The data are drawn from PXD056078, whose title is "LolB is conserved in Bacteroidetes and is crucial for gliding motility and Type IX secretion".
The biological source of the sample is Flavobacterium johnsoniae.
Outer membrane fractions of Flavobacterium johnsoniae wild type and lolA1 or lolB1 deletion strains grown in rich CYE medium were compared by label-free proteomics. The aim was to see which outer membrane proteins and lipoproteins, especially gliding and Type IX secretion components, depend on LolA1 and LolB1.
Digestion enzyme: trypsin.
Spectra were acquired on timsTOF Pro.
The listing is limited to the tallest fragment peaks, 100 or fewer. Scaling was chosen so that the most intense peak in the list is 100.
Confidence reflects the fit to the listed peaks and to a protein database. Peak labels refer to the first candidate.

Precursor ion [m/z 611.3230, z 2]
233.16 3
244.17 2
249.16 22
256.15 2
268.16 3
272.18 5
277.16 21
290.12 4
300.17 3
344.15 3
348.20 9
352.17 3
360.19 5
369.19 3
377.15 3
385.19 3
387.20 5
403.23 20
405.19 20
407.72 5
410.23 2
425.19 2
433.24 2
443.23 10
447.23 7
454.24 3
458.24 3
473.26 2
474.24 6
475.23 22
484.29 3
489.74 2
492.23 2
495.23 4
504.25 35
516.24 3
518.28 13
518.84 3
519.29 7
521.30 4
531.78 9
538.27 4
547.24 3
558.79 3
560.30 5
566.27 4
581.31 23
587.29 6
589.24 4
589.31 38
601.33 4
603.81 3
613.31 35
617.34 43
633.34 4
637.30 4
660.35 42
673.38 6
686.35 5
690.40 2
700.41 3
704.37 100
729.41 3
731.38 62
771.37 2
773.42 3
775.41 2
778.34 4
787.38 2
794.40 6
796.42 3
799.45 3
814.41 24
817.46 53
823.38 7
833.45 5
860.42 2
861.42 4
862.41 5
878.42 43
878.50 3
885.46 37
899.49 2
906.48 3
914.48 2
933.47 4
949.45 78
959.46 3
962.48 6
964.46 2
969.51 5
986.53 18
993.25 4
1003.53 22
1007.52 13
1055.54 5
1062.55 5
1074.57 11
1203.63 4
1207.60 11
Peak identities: 447.23 = y4, 504.25 = y5, 617.34 = y6, 704.37 = y7, 817.46 = y8, 1003.53 = y9, 1074.57 = y10, 405.19 = b3, 518.28 = b4, 775.41 = b7, 300.17 = y6-H2O^2, 686.35 = y7-H2O, 799.45 = y8-H2O, 458.24 = int. AWLS
Candidates: {"FAWLSIGSQGR": "99%"}
Elemental formula: C56H84N16O15
Monoisotopic mass: 1220.6302 Da
Mass error: +1.0 ppm
Cleavages seen: 7 of 10
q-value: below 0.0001
Order not fixed by the main ion series: S8-R11